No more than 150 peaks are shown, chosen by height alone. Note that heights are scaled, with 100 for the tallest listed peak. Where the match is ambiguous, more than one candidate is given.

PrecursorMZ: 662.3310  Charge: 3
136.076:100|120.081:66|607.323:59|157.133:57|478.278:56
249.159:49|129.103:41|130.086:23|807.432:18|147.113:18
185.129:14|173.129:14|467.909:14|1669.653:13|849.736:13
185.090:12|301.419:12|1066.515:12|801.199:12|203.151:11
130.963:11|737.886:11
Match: ALDNKVMFDGSSIEGFVR
Assignment confidence: highly likely
Theoretical neutral mass: 1983.9724 Da; Precursor error: -0.6 ppm; Matched intensity: 44%; From protein: Glutamine synthetase (glnA, P12425); Species: Bacillus subtilis
Ions assigned: 478.278 y(4) | 607.323 y(5) | 807.432 y(7) | 1066.515 y(10) | 185.129 b(2) | 157.133 a(2) | 120.081 F immonium

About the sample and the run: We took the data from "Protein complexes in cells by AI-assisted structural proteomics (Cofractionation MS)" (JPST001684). Sample origin: Bacillus subtilis subsp. subtilis str. 168. Sample conditions: strain: 168. For digestion, trypsin was used. The instrument used was Q Exactive.